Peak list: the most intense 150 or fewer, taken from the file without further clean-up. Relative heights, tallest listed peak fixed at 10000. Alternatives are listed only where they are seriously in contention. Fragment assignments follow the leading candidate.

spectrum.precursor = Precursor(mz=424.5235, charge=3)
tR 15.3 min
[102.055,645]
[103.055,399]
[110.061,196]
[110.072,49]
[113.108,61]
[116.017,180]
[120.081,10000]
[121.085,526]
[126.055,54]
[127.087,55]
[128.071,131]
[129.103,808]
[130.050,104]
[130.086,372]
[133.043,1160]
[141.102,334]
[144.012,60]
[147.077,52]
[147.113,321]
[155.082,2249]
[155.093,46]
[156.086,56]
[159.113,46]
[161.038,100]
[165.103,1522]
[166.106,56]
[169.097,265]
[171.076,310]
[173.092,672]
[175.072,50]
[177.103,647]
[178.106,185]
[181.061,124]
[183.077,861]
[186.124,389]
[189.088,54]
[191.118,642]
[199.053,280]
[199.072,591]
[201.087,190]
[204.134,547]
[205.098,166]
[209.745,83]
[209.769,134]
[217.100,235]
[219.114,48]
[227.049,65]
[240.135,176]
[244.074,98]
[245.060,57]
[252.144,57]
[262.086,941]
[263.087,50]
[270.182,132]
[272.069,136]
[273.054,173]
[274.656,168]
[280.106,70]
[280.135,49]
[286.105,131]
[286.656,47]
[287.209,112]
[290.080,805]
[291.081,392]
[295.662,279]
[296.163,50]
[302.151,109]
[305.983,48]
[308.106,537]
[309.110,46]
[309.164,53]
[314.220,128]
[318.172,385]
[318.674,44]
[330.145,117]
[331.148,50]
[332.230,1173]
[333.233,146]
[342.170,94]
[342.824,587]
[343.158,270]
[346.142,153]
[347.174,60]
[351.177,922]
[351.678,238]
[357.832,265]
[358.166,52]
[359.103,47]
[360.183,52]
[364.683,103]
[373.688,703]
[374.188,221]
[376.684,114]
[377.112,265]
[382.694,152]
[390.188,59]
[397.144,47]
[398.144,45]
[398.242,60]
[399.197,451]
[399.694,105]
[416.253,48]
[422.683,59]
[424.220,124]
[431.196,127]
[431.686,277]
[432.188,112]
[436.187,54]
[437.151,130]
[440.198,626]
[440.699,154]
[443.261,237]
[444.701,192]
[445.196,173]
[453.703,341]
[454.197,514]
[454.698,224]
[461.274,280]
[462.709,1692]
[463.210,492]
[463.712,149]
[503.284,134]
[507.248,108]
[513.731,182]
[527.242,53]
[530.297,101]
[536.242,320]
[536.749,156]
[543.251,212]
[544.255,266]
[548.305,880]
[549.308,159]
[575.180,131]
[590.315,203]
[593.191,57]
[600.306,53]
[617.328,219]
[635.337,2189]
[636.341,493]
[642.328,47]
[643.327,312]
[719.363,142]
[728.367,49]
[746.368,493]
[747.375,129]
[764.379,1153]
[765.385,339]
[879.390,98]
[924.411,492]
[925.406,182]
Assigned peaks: 120.081 F immonium | 635.337 y(5) | 462.709 y(7)++ | 332.230 y(2) | 133.043 C(cam) immonium | 764.379 y(6) | 262.086 internal C[Carbamidomethyl]E-CO | 548.305 y(4) | 183.077 b(2)-H2O | 129.103 y(1)-H2O | 290.080 internal C[Carbamidomethyl]E | 373.688 y(6)-H2O++ | 173.092 a(2) | 102.055 a(1) | 191.118 internal AF-CO | 308.106 internal FC[Carbamidomethyl] | 121.085 F immonium M+1 | 454.197 y(7)-NH3++ | 636.341 y(5) M+1 | 746.368 y(6)-H2O | 924.411 y(7) | 463.210 y(7)++ M+1 | 318.172 y(5)++ | 130.086 y(1)-NH3 | 453.703 y(7)-H2O++ | 765.385 y(6) M+1 | 147.113 y(1) | 536.242 y(8)++ | 461.274 y(3) | 377.112 internal C[Carbamidomethyl]ES | 357.832 y(8)+++ | 443.261 y(3)-H2O | 454.698 y(7)-NH3++ M+1 | 374.188 y(6)-H2O++ M+1 | 617.328 y(5)-H2O | 201.087 b(2) | 274.656 y(4)++ | 549.308 y(4) M+1 | 536.749 y(8)++ M+1 | 382.694 y(6)++ | 463.712 y(7)++ M+2 | 333.233 y(2) M+1 | 272.069 internal C[Carbamidomethyl]E-H2O | 437.151 internal FC[Carbamidomethyl]E | 747.375 y(6)-H2O M+1 | 314.220 y(2)-H2O | 330.145 b(3)-H2O | 530.297 y(4)-H2O | 527.242 y(8)-H2O++ | 309.164 y(5)-H2O++ | 147.077 internal SS-CO | 358.166 y(8)+++ M+1 | 175.072 internal SS | 331.148 b(3)-H2O M+1 | 263.087 internal C[Carbamidomethyl]E-CO M+1 | 219.114 internal AF | 359.103 internal C[Carbamidomethyl]ES-H2O | 309.110 internal FC[Carbamidomethyl] M+1 | 318.674 y(5)++ M+1
Proposed sequence: EAFC[Carbamidomethyl]ESSEK[Carbamidomethyl]K (confidence 70%)
Observed mass: 1270.549 Da

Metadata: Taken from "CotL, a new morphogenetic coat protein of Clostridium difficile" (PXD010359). The sample was obtained from Clostridioides difficile 630. Conditions of this sample: strain: 630; material: spores; extract: total spore proteins, urea 8 M. Enzyme used for proteolysis: trypsin. MS instrument: Q Exactive HF | fragmentation: HCD.